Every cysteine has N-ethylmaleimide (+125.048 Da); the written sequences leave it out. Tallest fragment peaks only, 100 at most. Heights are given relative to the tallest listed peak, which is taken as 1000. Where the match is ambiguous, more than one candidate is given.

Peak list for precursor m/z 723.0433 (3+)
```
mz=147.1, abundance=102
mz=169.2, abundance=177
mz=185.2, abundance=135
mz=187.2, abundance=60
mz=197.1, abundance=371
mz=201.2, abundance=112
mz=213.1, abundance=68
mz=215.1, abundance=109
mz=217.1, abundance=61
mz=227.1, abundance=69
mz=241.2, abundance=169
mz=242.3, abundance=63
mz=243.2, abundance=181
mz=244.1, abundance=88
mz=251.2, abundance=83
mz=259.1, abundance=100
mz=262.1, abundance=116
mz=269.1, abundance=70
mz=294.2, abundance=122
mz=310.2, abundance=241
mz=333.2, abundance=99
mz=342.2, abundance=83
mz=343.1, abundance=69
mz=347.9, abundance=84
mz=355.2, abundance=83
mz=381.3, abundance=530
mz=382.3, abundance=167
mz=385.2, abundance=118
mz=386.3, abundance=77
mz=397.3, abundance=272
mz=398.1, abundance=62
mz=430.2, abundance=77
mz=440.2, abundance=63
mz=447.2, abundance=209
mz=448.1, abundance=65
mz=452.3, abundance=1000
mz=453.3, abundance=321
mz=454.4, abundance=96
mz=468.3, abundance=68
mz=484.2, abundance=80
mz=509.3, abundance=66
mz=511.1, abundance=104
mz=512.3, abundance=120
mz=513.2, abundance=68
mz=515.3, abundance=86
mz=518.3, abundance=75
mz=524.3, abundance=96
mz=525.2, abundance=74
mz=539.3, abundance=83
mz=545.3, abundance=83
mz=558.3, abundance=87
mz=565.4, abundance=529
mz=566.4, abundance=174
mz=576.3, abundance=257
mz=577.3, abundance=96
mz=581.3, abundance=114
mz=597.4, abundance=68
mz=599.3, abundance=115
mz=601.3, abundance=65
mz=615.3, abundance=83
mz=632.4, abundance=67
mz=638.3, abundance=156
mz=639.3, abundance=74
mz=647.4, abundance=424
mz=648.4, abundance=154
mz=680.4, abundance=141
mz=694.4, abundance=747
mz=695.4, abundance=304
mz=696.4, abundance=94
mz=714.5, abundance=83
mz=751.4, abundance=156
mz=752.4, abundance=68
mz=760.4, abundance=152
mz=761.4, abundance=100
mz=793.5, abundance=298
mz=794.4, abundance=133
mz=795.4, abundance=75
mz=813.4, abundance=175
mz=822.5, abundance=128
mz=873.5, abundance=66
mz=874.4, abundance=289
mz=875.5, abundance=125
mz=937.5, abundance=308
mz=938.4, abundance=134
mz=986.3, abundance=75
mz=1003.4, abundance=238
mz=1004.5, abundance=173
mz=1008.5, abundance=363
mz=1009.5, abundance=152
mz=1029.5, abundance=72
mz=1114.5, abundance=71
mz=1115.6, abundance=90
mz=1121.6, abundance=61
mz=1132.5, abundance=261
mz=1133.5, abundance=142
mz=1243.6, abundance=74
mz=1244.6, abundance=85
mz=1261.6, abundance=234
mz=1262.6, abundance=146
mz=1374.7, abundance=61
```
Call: [+26.0157]-VAIAALEVLEEENLAENADK
Reliability: high, 90%
Calculated mass: 2166.1056 Da
Backbone bonds with an ion: 17 of 19
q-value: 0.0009
Taxon: Homo sapiens
Annotation: y1+ 147.1, y2+ 262.1, y3+ 333.2, y4+ 447.2, y5+ 576.3, y7+ 760.4, y8+ 874.4, y9+ 1003.4, y10+ 1132.5, y11+ 1261.6, y12+ 1374.7, b2+ 197.1, b3+ 310.2, b4+ 381.3, b5+ 452.3, b6+ 565.4, b7+ 694.4, b8+ 793.5, b10++ 518.3, y4-NH3+ 430.2, y10-H2O+ 1114.5, y11-H2O+ 1243.6, b10-H2O++ 509.3, b12-H2O++ 638.3, a2+ 169.2, y6+ or b12++ 647.4, b4+ isotope 382.3, y4+ isotope 448.1, b5+ isotope 453.3, b6+ isotope 566.4, y5+ isotope 577.3, b7+ isotope 695.4, b8+ isotope 794.4, y8+ isotope 875.5, y9+ isotope 1004.5, y10+ isotope 1133.5, y11+ isotope 1262.6

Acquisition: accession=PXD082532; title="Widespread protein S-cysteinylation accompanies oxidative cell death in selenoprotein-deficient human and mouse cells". Organisms in this study: Homo sapiens and Mus musculus. The sample: extract: in-gel tryptic digest. Cleavage enzyme: trypsin. The instrument in this experiment was Orbitrap Fusion Lumos; ions were fragmented by HCD. The fragment scans are low resolution (about ±0.5 m/z).